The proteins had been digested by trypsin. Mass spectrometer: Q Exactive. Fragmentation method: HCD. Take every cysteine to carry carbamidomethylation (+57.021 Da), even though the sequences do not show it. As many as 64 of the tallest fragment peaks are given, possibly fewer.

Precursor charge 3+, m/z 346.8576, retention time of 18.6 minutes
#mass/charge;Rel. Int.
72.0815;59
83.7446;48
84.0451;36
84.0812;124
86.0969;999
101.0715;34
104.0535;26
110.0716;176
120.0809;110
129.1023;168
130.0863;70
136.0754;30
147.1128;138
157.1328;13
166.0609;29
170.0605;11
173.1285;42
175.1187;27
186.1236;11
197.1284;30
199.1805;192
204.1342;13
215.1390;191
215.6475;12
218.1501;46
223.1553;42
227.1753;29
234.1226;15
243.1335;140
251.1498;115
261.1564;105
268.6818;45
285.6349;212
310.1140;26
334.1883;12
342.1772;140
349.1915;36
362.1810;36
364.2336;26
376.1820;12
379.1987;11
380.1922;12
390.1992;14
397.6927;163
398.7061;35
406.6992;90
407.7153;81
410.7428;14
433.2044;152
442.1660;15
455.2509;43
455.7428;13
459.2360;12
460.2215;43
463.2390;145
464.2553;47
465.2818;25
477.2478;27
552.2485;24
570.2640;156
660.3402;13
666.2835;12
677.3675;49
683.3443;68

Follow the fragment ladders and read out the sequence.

In neutral form, the 3+ precursor at m/z 346.8576 has a mass of 1037.551 Da.

y ladder (C-terminus first), start = water + proton (19.018):
y1 147.1128: +128.0950 = K
y2 204.1342: +57.0214 = G
y3 261.1564: +57.0222 = G
y4 376.1820: +115.0256 = D
y5 433.2044: +57.0224 = G
y6 570.2640: +137.0596 = H
y7 683.3443: +113.0803 = L/I
From the final y ion to the full peptide (MH+): 355.21 = an unresolved gap

What the steps support is <gap 355.21>LHGDGGK; they leave the rest open. L is written for L/I.

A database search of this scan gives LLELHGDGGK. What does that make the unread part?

The gap of 355.21 is LLE, calculated 355.211.
The whole peptide comes to 1037.551 Da, against 1037.551 measured.

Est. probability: 99%
Identified fragments: 84.0451 = imm. E-H2O | 84.0812 = imm. K-NH3 | 86.0969 = imm. L/I | 110.0716 = imm. H | 129.1023 = y1-H2O | 130.0863 = y1-NH3 | 147.1128 = y1 | 186.1236 = y2-H2O | 199.1805 = a2 | 204.1342 = y2 | 215.1390 = internal-LE-CO | 223.1553 = internal-LH-CO | 227.1753 = b2 | 243.1335 = internal-LE | 251.1498 = internal-LH | 261.1564 = y3 | 285.6349 = y6 2+ | 310.1140 = internal-HGD | 342.1772 = y7 2+ | 362.1810 = internal-ELH-H2O | 376.1820 = y4 | 380.1922 = internal-ELH | 397.6927 = y8-H2O 2+ | 406.6992 = y8 2+ | 433.2044 = y5 | 463.2390 = y9 2+ | 552.2485 = y6-H2O | 570.2640 = y6 | 683.3443 = y7
Another precursor seems to contribute: LLHTVQMAK (3+, m/z 347.54): 218.1501 = y2 | 349.1915 = y3 | 364.2336 = b3 | 465.2818 = b4 | 477.2478 = y4 | 677.3675 = y6